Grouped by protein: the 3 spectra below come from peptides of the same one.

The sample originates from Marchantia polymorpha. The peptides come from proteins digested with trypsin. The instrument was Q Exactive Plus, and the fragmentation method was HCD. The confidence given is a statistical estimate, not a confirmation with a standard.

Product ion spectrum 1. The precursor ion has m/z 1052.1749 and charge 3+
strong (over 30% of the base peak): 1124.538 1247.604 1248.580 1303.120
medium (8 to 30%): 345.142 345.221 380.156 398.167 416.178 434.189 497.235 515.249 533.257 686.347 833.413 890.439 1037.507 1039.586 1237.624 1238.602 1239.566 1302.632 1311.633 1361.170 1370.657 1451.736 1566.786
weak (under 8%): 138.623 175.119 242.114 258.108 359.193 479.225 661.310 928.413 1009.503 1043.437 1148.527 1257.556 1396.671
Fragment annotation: 175.119 y1 +R, 345.221 y3 +VA, 686.347 y6 +PED, 833.413 y7 +F, 890.439 y8 +G, 1037.507 y9 +F, 1124.538 y10 +S, 1237.624 y11 +I, 1451.736 y13 +TL, 1566.786 y14 +D, 1009.503 y18^2, 1148.527 y20^2 +YD, 1247.604 y22^2 +PT, 1311.633 y23^2 +Q, 1361.170 y24^2 +V, 1396.671 y25^2 +A, 434.189 b5, 533.257 b6 +V, 661.310 b7 +Q, 1238.602 y22-H2O^2, 1302.632 y23-H2O^2, 1303.120 y23-NH3^2, 258.108 b3-H2O, 345.142 b4-H2O, 416.178 b5-H2O, 515.249 b6-H2O, 359.193 internal-TSAV
Sequence: SSTSAVQPTYDQSHVDTLISFGFPEDVAR
Est. probability: 99%
Lower-ranked matches: none

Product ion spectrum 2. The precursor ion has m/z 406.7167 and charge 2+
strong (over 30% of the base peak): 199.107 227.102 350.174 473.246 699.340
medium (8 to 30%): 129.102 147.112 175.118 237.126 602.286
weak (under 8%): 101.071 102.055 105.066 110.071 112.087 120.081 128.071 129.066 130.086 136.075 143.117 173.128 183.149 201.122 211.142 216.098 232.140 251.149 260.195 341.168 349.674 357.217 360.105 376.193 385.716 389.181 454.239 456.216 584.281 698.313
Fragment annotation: 175.118 y1 +R, 376.193 y3 +SN, 473.246 y4 +P, 237.126 y4^2, 602.286 y5 +E, 699.340 y6 +P, 350.174 y6^2, 211.142 b2 +IP, 456.216 y4-NH3, 584.281 y5-H2O, 341.168 y6-H2O^2, 183.149 a2, 199.107 internal-PE-CO, 227.102 internal-PE, 102.055 Imm-E, 112.087 Imm-R-NH3
Sequence: IPEPSNR
Est. probability: 99%
Lower-ranked matches: none

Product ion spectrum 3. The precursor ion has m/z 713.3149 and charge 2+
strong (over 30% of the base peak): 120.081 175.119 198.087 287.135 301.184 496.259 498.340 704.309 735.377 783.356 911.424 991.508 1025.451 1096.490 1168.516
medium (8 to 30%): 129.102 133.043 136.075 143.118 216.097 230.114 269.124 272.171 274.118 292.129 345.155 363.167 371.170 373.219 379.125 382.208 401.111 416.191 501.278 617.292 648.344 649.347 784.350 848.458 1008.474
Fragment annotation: 175.119 y1 +R, 272.171 y2 +P, 373.219 y3 +T, 501.278 y4 +Q, 648.344 y5 +F, 735.377 y6 +S, 848.458 y7 +I, 1008.474 y8 +C[+57.0215], 1168.516 y9 +C[+57.0215], 401.111 b3-NH3, 230.114 a2, 704.309 parent-H2O^2, 345.155 internal-SFQ-H2O, 363.167 internal-SFQ, 120.081 Imm-F, 133.043 Imm-C(cam)
Sequence: QEC[+57.0215]C[+57.0215]ISFQTPR
Est. probability: 99%
Lower-ranked matches: none

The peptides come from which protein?
Ubiquitin carboxyl-terminal hydrolase (AXG93_2381s1230, A0A176VP45).

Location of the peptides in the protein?
IPEPSNR (19-25), QECCISFQTPR (29-39), SSTSAVQPTYDQSHVDTLISFGFPEDVAR (679-707).

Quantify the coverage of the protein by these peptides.
Coverage = 47/816 residues = 6%.